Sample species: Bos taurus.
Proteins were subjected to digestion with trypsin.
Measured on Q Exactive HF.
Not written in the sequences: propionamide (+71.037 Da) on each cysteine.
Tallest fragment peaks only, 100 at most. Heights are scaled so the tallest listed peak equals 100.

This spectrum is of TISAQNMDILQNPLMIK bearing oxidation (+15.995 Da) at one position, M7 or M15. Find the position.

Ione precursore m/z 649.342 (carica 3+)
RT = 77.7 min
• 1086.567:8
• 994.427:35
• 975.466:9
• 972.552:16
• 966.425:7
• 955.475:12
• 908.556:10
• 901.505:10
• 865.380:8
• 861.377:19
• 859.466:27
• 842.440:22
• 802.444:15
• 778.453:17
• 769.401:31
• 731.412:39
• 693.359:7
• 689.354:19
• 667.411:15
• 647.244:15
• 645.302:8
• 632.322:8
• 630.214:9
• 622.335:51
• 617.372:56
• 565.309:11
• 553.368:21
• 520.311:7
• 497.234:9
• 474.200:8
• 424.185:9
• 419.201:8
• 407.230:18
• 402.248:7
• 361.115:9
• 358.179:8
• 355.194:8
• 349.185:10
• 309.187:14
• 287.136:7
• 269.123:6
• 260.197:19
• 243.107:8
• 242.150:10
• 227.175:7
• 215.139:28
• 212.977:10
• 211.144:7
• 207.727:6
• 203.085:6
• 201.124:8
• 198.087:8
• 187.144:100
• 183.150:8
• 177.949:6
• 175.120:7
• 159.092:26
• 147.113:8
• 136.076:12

TISAQNMDILQNPLM(+15.99)IK, with M15 as the site. y5 at 617.372, y6 at 731.412 and y7 at 859.466 will fit M15 but will not fit M7.

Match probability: 0.99
Annotation:
y1	147.113
y2	260.197
y3	407.230
y4	520.311
y5	617.372
y5^2+	309.187
y6	731.412
y7	859.466
y8	972.552
b2	215.139
b8	861.377
y5-CH4SO	553.368
y6-CH4SO	667.411
y7-NH3	842.440
y8-CH4SO	908.556
b4-H2O	355.194
a2	187.144
internal PL-CO	183.150
internal IS	201.124
internal PL	211.144
internal IL	227.175
internal LQ	242.150
internal QN	243.107
internal SAQ-H2O	269.123
internal SAQ	287.136
internal PLM(+15.99)	358.179
internal NMD	361.115
internal NMDI	474.200